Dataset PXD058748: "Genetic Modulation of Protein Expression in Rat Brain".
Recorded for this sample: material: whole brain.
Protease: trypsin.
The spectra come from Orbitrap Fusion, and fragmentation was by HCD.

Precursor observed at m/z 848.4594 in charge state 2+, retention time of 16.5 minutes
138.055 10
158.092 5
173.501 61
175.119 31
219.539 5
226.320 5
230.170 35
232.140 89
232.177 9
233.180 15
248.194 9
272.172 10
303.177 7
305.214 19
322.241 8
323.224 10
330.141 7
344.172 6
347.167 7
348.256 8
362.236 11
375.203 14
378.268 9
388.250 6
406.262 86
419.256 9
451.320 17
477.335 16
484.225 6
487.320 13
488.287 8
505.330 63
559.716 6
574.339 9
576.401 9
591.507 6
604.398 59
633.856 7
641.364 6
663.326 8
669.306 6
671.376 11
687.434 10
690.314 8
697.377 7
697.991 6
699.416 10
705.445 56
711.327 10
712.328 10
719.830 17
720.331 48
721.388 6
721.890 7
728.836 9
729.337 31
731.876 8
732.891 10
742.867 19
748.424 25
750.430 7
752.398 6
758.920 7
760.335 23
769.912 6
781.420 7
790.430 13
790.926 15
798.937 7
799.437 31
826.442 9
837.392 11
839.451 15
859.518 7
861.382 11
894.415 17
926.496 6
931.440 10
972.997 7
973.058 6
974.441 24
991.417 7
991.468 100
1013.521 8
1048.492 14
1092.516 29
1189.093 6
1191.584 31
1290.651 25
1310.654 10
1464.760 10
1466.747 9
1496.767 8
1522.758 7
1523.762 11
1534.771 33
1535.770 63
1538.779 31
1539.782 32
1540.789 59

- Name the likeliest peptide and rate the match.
  1. [TMTpro]-TVVTPGPAGQHDGR (prob. 0.99)

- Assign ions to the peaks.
  158.092 y1-NH3; 175.119 y1; 232.140 y2; 305.214 whole tag; 330.141 y3-NH3; 347.167 y3; 378.268 a1; 406.262 b1; 477.335 a2; 484.225 y4; 487.320 b2-H2O; 505.330 b2; 576.401 a3; 604.398 b3; 669.306 y6; 687.434 b4-H2O; 705.445 b4; 732.891 b12(2+); 752.398 b13-H2O(2+); 837.392 y8; 839.451 p-H2O(2+); 859.518 b6; 894.415 y9; 974.441 y10-NH3; 991.468 y10; 1092.516 y11; 1191.584 y12; 1290.651 y13; 1464.760 b12

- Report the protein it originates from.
  Gap junction gamma-2 protein (Gjc2, Q80XF7), residues 187 to 200 (other genes whose proteins hold it: 1).

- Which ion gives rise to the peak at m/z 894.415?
  Peak m/z 894.415 -> y9: the last 9 residues (GPAGQHDGR), charge 1+.

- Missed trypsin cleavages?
  Count: 0.

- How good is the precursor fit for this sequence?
  The m/z should be 848.4585 in theory, so the error is +1.0 ppm.